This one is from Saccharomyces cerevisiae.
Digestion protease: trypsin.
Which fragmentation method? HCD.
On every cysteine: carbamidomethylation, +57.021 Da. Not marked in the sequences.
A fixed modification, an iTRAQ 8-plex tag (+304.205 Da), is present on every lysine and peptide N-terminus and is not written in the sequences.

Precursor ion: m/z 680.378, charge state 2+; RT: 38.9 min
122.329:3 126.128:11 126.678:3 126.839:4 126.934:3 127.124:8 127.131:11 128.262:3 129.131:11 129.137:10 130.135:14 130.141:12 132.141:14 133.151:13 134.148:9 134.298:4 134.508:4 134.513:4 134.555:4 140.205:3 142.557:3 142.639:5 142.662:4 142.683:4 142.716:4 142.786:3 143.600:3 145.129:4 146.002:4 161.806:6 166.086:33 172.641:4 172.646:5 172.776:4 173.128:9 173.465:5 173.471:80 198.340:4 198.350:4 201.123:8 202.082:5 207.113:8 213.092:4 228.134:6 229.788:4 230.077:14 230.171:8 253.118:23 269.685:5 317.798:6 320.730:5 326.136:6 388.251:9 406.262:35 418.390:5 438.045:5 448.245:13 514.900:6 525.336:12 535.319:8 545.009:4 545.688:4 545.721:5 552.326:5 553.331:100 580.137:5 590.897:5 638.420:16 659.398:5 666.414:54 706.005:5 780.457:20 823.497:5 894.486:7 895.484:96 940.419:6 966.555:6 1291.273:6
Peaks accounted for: 166.086 -> y1 +F, 253.118 -> y2 +S, 406.262 -> b1 +T, 553.331 -> b2 +F, 666.414 -> b3 +I, 780.457 -> b4 +N, 895.484 -> b5 +D, 535.319 -> b2-H2O, 525.336 -> a2, 638.420 -> a3, 173.128 -> LS-CO internal, 201.123 -> LS internal, 202.082 -> ND-CO internal, 228.134 -> IN internal, 230.077 -> ND internal
Hits:
1) TFINDVLSF, probability 0.99
Intensity explained: 49% | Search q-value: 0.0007 | From protein: Sigma-like sequence protein 1, mitochondrial (SLS1, P42900) | Organism: Saccharomyces cerevisiae | Neutral mass: 1358.741 Da